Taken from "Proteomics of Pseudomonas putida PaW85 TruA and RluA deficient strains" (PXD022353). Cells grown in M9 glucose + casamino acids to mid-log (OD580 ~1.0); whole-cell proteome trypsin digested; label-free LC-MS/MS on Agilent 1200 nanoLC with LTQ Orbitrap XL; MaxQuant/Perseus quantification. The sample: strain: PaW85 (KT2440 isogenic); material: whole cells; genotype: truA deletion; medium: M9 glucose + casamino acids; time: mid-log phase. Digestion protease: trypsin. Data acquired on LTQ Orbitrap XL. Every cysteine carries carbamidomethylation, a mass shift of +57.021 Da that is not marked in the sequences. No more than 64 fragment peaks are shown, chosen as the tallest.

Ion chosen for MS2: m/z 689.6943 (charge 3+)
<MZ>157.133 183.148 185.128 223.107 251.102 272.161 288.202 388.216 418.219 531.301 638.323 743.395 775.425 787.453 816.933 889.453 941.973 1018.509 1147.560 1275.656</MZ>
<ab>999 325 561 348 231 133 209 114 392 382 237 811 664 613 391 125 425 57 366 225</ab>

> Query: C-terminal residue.
Arginine, R.

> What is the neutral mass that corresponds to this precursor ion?
2066.061 Da, found by subtracting 1.00728 from the m/z and multiplying the difference by 3.

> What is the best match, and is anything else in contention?
ALSYFPIKEENPFLGWR - high

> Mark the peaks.
- 157.13: a2
- 185.13: b2
- 223.11: internal SY-CO
- 251.10: internal SY
- 272.16: b3
- 388.22: y6 2+
- 418.22: y3
- 531.30: y4
- 638.32: y10 2+
- 743.40: y12 2+
- 775.43: y6
- 816.93: y13 2+
- 889.45: y7
- 941.97: y15 2+
- 1018.51: y8
- 1147.56: y9
- 1275.66: y10